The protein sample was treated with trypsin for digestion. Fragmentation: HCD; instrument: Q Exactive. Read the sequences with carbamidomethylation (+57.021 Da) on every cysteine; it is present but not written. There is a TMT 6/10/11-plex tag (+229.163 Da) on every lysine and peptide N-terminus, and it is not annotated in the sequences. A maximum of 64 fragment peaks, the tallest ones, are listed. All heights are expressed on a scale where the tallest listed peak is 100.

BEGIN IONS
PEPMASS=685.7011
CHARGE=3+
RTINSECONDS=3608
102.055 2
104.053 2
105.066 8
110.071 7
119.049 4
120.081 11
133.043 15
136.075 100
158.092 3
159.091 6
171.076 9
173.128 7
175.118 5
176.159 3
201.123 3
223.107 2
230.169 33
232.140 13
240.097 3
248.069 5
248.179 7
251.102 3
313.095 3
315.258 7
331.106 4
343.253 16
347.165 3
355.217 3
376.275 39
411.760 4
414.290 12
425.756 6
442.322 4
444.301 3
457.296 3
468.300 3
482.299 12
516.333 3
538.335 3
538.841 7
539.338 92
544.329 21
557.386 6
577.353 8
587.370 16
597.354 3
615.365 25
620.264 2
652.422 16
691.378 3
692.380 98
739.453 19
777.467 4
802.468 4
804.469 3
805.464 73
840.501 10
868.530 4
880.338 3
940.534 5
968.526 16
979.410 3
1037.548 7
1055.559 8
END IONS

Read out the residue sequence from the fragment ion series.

Precursor: m/z 685.7011; charge: 3+; neutral mass: 2054.081 Da.

y series from the C-terminal end, starting value H2O + H+ (19.018):
y1 376.275: +357.257 = K(+229.16)
y2 539.338: +163.063 = Y
y3 652.422: +113.084 = L/I
y4 739.453: +87.031 = S
y5 840.501: +101.048 = T
Taking the last y ion from MH+ leaves 1214.59 = a gap, left open

b-ion ladder, read starting at the N-terminus, from a single proton (1.007):
b1 343.253: +342.246 = L/I with the terminal +229.16
b2 414.290: +71.037 = A
b3 577.353: +163.063 = Y
b4 692.380: +115.027 = D
b5 805.464: +113.084 = L/I
b6 968.526: +163.062 = Y
b7 1055.559: +87.033 = S

b 1055.559 plus y 840.501 differs from the neutral mass plus two protons by 160.04 = C(+57.02)

The match is LAYDLYSCTSIYK (calculated mass 2054.080 Da). The steps do not tell L from I, so the letters chosen there are not shown by the ladders.

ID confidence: 99%
Fragment annotation: [(376.275, "y1"), (539.338, "y2"), (652.422, "y3"), (739.453, "y4"), (840.501, "y5"), (343.253, "b1"), (414.290, "b2"), (577.353, "b3"), (692.380, "b4"), (805.464, "b5"), (968.526, "b6"), (1055.559, "b7"), (1037.548, "b7-H2O"), (315.258, "a1"), (777.467, "a5"), (940.534, "a6"), (173.128, "int. SI-CO"), (201.123, "int. SI"), (223.107, "int. YS-CO"), (248.069, "int. SC"), (251.102, "int. YS"), (133.043, "imm. C(cam)"), (136.075, "imm. Y"), (230.169, "intact tag")]